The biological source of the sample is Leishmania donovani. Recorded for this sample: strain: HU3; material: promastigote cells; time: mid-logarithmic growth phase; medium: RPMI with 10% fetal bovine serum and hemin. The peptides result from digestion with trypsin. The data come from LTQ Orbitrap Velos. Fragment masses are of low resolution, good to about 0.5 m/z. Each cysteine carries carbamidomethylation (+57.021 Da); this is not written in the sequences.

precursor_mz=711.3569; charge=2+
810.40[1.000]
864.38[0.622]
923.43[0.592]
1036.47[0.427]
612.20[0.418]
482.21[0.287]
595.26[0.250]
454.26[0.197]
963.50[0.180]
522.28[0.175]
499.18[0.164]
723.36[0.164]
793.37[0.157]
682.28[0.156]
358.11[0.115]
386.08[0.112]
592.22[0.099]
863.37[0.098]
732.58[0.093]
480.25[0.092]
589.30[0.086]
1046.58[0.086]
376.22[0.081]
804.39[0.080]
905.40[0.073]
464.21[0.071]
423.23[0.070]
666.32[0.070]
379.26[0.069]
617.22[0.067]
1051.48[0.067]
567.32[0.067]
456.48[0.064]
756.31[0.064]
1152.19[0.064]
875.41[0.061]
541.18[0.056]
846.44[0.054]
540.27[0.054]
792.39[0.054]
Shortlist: {"GDNVLISMDTGTAK": "very likely, 90%"}
PTMs: none | Precursor mass error: +8.8 ppm | Backbone bonds with an ion: 6 of 13 | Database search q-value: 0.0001 | Protein: Mitogen-activated protein kinase kinase kinase, putative (CGC20_9245, A0A3S7WVE9) | Residues: 137-150 | Neutral mass: 1420.699 Da | Stretches of unproven order: G1-V4, D9-T10, G11-K14
Assignments:
810.40[1.000] [y(8)+]
864.38[0.622] [?]
923.43[0.592] [y(9)+]
1036.47[0.427] [y(10)+]
612.20[0.418] [b(6)+]
482.21[0.287] [b(5)-NH3+]
595.26[0.250] [b(6)-NH3+]
454.26[0.197] [?]
963.50[0.180] [?]
522.28[0.175] [?]
499.18[0.164] [b(5)+]
723.36[0.164] [y(7)+]
793.37[0.157] [y(8)-NH3+]
682.28[0.156] [b(7)-NH3+]
358.11[0.115] [a(4)+]
386.08[0.112] [b(4)+]
592.22[0.099] [y(6)+]
863.37[0.098] [?]
732.58[0.093] [?]
480.25[0.092] [?]
589.30[0.086] [?]
1046.58[0.086] [b(10)+]
376.22[0.081] [y(4)+]
804.39[0.080] [?]
905.40[0.073] [y(9)-H2O+]
464.21[0.071] [?]
423.23[0.070] [?]
666.32[0.070] [?]
379.26[0.069] [?]
617.22[0.067] [?]
1051.48[0.067] [?]
567.32[0.067] [?]
456.48[0.064] [?]
756.31[0.064] [?]
1152.19[0.064] [?]
875.41[0.061] [?]
541.18[0.056] [?]
846.44[0.054] [?]
540.27[0.054] [?]
792.39[0.054] [y(8)-H2O+]